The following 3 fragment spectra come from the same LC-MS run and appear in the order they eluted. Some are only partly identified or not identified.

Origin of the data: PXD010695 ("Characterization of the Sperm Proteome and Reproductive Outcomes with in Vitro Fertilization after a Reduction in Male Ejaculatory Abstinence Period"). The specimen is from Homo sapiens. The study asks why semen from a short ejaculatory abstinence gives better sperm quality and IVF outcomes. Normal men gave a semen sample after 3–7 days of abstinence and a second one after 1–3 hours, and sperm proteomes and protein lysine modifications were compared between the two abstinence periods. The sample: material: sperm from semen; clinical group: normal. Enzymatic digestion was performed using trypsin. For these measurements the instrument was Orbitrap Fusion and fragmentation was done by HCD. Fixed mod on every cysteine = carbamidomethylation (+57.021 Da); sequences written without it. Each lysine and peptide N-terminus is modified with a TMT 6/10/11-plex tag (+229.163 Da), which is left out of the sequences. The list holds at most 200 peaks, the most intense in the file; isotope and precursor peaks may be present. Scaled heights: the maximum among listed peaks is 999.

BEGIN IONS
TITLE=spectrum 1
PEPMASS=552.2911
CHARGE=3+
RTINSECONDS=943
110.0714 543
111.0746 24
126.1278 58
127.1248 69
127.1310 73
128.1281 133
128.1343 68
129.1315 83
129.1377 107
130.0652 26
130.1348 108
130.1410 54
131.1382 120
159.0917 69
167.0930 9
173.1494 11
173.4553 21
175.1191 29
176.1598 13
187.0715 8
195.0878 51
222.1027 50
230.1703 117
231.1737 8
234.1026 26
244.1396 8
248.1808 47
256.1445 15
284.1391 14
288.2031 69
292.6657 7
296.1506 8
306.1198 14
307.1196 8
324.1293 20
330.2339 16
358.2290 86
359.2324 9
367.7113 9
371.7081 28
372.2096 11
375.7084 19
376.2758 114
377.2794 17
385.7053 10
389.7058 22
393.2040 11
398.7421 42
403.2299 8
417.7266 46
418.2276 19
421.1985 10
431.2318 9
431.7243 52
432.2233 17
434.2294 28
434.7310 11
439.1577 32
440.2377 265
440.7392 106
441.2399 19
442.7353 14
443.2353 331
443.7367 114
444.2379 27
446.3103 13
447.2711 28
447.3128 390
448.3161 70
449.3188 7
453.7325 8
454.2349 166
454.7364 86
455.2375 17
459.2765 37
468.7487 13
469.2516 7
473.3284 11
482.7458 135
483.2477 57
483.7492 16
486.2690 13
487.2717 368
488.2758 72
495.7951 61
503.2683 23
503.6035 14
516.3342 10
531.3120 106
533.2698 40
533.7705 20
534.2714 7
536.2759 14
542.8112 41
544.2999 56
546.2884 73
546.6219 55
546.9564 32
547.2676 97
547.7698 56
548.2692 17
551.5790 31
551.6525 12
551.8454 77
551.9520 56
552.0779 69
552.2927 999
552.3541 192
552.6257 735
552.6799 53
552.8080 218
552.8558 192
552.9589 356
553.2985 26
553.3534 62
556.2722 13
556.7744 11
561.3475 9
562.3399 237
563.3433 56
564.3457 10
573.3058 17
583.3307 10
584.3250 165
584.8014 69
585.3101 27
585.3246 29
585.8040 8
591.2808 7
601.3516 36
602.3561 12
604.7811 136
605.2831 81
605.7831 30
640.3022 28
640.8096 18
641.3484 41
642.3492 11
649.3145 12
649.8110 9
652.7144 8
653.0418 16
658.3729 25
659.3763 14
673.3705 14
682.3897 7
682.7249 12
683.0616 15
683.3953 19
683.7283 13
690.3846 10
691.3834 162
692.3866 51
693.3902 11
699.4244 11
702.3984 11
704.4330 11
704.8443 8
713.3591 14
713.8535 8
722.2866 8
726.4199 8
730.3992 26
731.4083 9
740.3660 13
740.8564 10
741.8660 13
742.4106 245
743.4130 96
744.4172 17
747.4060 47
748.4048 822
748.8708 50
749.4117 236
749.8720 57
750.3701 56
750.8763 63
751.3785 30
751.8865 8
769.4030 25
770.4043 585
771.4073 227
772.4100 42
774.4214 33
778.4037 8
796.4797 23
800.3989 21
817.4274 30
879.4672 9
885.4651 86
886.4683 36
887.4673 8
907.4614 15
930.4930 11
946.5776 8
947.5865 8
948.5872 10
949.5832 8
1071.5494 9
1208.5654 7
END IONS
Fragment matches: no assignments
Sequence: no peptide assigned

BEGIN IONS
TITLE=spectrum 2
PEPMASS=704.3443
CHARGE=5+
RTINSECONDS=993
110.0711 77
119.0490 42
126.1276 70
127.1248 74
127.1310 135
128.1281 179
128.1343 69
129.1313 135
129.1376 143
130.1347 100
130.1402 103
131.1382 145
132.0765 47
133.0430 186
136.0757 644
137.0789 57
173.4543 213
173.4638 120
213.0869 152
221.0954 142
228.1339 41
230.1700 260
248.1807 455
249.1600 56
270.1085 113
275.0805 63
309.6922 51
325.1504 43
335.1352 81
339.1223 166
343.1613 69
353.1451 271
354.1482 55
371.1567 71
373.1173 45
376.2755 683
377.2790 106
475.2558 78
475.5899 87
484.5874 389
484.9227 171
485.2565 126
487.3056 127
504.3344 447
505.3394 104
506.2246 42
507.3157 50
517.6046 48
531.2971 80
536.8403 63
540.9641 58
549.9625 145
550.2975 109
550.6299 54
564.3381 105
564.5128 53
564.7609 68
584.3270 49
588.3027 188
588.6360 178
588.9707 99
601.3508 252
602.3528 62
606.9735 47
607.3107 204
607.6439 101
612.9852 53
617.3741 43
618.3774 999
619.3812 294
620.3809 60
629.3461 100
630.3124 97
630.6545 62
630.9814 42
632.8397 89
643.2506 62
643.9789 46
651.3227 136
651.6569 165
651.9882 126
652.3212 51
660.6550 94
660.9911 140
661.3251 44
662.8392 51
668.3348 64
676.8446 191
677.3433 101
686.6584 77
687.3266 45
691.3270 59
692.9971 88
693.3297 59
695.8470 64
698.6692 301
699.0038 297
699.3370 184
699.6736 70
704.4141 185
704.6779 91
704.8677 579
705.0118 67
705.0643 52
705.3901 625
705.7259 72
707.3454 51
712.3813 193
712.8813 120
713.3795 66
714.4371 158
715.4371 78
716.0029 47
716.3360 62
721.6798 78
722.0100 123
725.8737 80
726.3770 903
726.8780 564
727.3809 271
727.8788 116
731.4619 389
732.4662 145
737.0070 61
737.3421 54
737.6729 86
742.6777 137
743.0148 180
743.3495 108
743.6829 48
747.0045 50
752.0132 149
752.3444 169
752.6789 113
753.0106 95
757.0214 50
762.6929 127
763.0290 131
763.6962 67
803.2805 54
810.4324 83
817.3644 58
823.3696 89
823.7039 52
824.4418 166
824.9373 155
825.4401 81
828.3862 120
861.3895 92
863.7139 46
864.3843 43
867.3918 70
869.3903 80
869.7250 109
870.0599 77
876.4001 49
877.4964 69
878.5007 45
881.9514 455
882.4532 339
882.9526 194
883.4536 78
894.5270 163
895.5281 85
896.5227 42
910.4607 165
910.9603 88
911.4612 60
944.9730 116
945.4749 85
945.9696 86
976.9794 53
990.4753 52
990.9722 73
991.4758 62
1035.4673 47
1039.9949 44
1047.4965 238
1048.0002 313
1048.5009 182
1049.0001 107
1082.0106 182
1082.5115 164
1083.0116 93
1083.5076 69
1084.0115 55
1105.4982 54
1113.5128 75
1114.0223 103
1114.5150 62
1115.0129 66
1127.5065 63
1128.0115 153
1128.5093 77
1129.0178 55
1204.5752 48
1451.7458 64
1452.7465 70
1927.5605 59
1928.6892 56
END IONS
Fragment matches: no assignments
Sequence: no reliable match

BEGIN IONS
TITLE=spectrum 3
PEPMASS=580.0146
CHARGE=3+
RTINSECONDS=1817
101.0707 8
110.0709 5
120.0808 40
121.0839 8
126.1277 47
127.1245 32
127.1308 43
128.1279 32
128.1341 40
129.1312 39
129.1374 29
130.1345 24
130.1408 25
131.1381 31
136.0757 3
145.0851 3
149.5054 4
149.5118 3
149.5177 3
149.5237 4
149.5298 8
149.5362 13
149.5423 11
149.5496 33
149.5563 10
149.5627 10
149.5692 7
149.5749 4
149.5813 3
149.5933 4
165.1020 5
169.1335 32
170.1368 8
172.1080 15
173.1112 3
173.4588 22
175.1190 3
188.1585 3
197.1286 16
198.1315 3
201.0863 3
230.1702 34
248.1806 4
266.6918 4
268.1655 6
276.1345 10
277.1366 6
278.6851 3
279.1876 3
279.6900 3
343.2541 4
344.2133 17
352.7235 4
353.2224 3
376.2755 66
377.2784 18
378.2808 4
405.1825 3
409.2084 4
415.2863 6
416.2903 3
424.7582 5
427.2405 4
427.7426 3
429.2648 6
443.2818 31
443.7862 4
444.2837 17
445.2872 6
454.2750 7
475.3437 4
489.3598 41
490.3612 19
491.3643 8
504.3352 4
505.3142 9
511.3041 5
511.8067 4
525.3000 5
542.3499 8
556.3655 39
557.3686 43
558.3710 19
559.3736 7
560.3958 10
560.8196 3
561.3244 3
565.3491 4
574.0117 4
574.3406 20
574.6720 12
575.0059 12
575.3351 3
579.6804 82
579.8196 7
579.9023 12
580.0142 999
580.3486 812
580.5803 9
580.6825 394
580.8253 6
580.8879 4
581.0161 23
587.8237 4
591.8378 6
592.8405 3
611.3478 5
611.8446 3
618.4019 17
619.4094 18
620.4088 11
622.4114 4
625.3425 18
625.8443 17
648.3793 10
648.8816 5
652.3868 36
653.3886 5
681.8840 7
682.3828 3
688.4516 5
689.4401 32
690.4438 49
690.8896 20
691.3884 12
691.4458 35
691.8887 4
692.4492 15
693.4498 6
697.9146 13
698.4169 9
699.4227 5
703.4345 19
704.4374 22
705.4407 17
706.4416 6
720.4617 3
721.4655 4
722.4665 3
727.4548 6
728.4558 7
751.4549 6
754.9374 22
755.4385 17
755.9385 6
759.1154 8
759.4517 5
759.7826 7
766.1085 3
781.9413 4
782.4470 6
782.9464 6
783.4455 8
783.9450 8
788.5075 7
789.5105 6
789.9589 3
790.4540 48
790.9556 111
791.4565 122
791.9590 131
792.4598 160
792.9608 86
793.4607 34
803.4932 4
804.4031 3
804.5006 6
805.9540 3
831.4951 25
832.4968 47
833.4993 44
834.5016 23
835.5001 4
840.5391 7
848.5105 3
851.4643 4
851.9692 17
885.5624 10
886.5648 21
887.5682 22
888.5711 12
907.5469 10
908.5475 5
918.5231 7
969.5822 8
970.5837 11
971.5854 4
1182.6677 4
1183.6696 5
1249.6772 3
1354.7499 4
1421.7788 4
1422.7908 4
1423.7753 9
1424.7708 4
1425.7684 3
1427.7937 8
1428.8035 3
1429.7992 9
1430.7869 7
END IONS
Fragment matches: no assignments
Sequence: no confident match